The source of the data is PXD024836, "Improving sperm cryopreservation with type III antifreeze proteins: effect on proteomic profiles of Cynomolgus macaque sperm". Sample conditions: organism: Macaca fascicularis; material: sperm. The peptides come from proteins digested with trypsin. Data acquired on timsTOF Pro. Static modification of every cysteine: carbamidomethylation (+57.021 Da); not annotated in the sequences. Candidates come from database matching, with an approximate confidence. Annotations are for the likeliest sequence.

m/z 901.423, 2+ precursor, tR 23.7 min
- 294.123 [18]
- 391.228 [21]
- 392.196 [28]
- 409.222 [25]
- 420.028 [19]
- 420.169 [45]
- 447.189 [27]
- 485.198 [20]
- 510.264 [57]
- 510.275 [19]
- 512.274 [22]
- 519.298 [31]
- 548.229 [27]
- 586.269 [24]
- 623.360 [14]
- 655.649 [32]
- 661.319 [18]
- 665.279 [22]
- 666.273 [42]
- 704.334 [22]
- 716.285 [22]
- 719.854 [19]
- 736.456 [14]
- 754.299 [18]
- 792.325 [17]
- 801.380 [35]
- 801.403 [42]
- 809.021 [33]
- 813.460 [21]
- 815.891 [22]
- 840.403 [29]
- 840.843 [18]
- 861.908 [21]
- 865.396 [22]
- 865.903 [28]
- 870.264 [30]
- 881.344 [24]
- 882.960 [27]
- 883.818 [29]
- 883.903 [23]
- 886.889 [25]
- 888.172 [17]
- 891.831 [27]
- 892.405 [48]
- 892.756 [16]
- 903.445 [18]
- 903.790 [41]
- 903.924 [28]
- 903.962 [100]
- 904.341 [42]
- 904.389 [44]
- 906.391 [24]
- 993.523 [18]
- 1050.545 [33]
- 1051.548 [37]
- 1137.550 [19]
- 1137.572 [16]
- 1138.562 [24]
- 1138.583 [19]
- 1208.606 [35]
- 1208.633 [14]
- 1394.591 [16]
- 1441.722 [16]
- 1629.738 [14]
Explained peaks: 409.222 -> y3 +PHR, 510.275 -> y4 +T, 623.360 -> y5 +L, 736.456 -> y6 +I, 993.523 -> y8 +PC, 1050.545 -> y9 +G, 1137.572 -> y10 +S, 1208.633 -> y11 +A, 719.854 -> y13^2 +TE, 801.380 -> y14^2 +Y, 865.903 -> y15^2 +E, 665.279 -> b6, 906.391 -> b9 +SGP, 392.196 -> y3-NH3, 447.189 -> b4-H2O, 892.405 -> precursor-H2O^2, 1051.548 -> y9 M+1, 1138.583 -> y10 M+1
Proposed peptide: AEYTEASGPCILTPHR
Certainty: 0.99
Modifications: only the fixed ones | Formula: C77H120N22O26S | Theoretical neutral mass: 1800.8465 Da | Backbone bonds with an ion: 12 of 15 | Residues the ladder does not order: T4-E5, P14-R16